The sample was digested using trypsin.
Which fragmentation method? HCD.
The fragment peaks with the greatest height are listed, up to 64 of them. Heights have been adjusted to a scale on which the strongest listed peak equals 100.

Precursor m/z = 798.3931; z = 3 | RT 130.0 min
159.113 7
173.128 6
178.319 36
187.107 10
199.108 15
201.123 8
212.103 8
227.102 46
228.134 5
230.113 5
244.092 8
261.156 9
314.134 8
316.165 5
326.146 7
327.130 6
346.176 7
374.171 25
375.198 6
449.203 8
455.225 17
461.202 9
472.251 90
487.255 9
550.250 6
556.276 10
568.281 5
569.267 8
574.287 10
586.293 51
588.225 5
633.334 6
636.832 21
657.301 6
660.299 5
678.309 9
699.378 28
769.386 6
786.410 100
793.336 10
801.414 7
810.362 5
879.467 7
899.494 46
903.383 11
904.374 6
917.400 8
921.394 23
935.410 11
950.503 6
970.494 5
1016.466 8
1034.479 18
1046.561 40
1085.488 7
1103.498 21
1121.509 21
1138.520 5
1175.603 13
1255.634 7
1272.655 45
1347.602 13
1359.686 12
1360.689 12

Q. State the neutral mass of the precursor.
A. Take the m/z, subtract 1.00728, multiply what remains by 3, and you get 2392.157 Da.

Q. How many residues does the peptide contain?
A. Residues: 21.

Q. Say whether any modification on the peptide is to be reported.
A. No reportable modification.

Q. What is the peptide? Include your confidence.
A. VSFDTQDQLSPEFLSLNPNNK
ID confidence: secure

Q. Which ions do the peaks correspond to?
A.
159.113,a2
173.128,LS-28 internal
187.107,b2
199.108,PE-28 internal
201.123,LS internal
212.103,NP internal
227.102,PE internal
228.134,LN internal
230.113,TQ internal
244.092,QD internal
261.156,y2
314.134,SPE internal
316.165,b3-18
326.146,NPN internal
374.171,PEF internal
375.198,y3
449.203,b4
455.225,y4-17
461.202,SPEF internal
472.251,y4
487.255,PEFL internal
550.250,b5
569.267,y5-17
574.287,PEFLS internal
586.293,y5
636.832,y11^2
660.299,b6-18
678.309,b6
699.378,y6
769.386,y7-17
786.410,y7
793.336,b7
899.494,y8
903.383,b8-18
904.374,b8-17
921.394,b8
1016.466,b9-18
1034.479,b9
1046.561,y9
1103.498,b10-18
1121.509,b10
1175.603,y10
1255.634,y11-17
1272.655,y11
1347.602,b12
1359.686,y12
1360.689,y12+i

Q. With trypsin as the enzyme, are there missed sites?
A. Zero.